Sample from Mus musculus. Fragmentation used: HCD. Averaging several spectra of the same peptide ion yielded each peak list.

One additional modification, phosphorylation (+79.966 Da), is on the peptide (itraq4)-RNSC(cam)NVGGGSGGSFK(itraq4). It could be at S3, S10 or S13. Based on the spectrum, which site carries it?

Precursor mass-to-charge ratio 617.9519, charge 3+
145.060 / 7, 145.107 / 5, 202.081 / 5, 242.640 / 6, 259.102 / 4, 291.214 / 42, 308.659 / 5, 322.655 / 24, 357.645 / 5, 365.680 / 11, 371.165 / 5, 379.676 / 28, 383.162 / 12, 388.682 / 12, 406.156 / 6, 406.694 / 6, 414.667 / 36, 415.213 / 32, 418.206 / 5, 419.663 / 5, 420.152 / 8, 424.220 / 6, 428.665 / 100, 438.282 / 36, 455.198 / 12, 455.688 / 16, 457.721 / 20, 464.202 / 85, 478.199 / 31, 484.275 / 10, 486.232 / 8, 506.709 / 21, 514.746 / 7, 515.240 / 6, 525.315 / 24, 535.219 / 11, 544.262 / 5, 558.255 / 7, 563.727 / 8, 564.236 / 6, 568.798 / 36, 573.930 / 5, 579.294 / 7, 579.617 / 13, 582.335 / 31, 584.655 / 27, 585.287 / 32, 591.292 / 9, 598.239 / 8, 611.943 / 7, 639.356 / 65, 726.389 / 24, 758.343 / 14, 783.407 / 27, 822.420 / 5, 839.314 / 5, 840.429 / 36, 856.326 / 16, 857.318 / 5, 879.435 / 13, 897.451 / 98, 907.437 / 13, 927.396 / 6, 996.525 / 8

b5^2+ at 428.665, y8 at 840.429 and y9 at 897.451: consistent with S3, not with S10. A modification at S3 accounts for b5^2+ at 428.665, y5 at 639.356 and y9 at 897.451, whereas one at S13 does not. The location is S3: (itraq4)-RNS(ph)C(cam)NVGGGSGGSFK(itraq4).

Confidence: 0.99
Fragment assignments:
428.665 b5^2+
897.451 y9
639.356 y5
291.214 y1
840.429 y8
438.282 y2
585.287 precursor-98^3+
478.199 b6^2+
582.335 y4
379.676 b5-98^2+
783.407 y7
525.315 y3
322.655 b4-98^2+
726.389 y6
506.709 b7^2+
457.721 b7-98^2+
856.326 b5
758.343 b5-98
879.435 y9-18
535.219 b8^2+
484.275 b3-98
598.239 b10-18^2+
563.727 b9^2+
486.232 b8-98^2+
996.525 y10
420.152 b5-17^2+
514.746 b9-98^2+
145.060 int GS
558.255 b10-98^2+
611.943 precursor-18^3+
242.640 b3-98^2+
515.240 b9-98^2+ iso1
564.236 b3-18
145.107 tag ion
822.420 y8-18
202.081 int GGS
857.318 b5 iso1
419.663 b5-18^2+
259.102 int GGGS